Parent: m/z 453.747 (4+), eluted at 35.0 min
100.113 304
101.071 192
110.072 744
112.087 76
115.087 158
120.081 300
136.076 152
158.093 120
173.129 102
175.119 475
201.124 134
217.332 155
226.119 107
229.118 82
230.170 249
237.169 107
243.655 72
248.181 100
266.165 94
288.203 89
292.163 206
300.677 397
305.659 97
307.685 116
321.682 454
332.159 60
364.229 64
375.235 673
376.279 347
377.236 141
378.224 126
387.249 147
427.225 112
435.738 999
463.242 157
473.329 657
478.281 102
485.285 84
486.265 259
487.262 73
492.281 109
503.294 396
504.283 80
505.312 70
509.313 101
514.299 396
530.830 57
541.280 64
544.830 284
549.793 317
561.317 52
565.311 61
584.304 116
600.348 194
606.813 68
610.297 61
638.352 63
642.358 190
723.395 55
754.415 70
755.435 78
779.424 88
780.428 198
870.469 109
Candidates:
* (tmt)-FHQLDIDNPQSIR (firm)
Modified residues: a TMT 6/10/11-plex tag on the N-terminus
Theoretical neutral mass: 1810.9529 Da
Intensity explained: 66%
Bond coverage: 12 of 12
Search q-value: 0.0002
Identified fragments:
101.071 immonium Q
110.072 immonium H
112.087 immonium R-NH3
120.081 immonium F
158.093 y1-NH3
173.129 SI-CO internal
175.119 y1
201.124 SI internal
226.119 PQ internal
229.118 LD internal
230.170 intact tag
288.203 y2
292.163 y5-NH3(2+)
300.677 y5(2+)
321.682 b3(2+)
375.235 y3
377.236 b1
378.224 b4(2+)
427.225 b5-NH3(2+)
435.738 b5(2+)
463.242 y8-NH3(2+)
485.285 y4-H2O
486.265 y4-NH3
492.281 b6(2+)
503.294 y4
514.299 b2
541.280 b7-NH3(2+)
549.793 b7(2+)
600.348 y5
606.813 b8(2+)
642.358 b3
755.435 b4
870.469 b5

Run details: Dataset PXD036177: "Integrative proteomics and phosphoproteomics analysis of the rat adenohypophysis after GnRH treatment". The biological material was derived from Rattus norvegicus. Sample details: material: adenohypophysis; multiplexed conditions: negative control and GnRH (gonadorelin) treated. The protease here was trypsin. MS/MS on Q Exactive HF, fragmentation by HCD.